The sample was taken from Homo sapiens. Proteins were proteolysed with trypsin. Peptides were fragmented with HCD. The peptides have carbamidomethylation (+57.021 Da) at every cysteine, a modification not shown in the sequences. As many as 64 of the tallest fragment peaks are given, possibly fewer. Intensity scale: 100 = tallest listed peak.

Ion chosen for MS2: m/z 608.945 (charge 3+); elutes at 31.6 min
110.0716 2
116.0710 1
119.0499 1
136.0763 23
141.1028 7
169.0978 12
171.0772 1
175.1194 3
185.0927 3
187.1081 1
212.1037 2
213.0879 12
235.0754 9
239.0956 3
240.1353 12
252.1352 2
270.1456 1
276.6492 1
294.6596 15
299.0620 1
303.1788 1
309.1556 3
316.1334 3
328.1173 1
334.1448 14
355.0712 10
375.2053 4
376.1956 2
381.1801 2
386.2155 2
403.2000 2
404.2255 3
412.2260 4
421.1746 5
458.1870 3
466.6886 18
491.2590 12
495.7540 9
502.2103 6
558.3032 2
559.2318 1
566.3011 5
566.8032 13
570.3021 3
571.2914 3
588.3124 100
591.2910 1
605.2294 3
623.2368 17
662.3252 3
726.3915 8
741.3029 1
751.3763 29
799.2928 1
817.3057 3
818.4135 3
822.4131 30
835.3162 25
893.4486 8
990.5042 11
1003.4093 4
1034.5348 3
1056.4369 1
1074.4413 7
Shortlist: {"M(ox)SVSSDPDPAAYPSTAGR": "99%"}
Modified residues: oxidation on M1
Theoretical neutral mass: 1823.7996 Da
Explained intensity: 79%
Bond coverage: 13 of 17
From protein: C-Jun-amino-terminal kinase-interacting protein 1 (MAPK8IP1, Q9UQF2)
Residues: 307-324
Species: Homo sapiens
Order not fixed by the main ion series: M1-S2, S5-D6, P7-D8, A16-G17
Ions assigned:
  136.0763 imm(Y)
  141.1028 int PA-CO
  169.0978 int PA
  171.0772 b(2)-CH4SO
  175.1194 y(1)
  185.0927 int PS
  187.1081 int SV
  213.0879 int DP
  235.0754 b(2)
  240.1353 int PAA
  270.1456 b(3)-CH4SO
  294.6596 y(6)++
  303.1788 y(3)
  316.1334 b(3)-H2O
  328.1173 int DPD
  334.1448 b(3)
  376.1956 y(7)++
  381.1801 int PDPA
  386.2155 y(4)-H2O
  403.2000 y(8)-NH3++
  404.2255 y(4)
  421.1746 b(4)
  491.2590 y(5)
  495.7540 y(10)++
  570.3021 y(6)-H2O
  588.3124 y(6)
  605.2294 b(6)-H2O
  623.2368 b(6)
  751.3763 y(7)
  817.3057 b(8)-H2O
  822.4131 y(8)
  835.3162 b(8)
  893.4486 y(9)
  990.5042 y(10)
  1003.4093 b(10)
  1056.4369 b(11)-H2O
  1074.4413 b(11)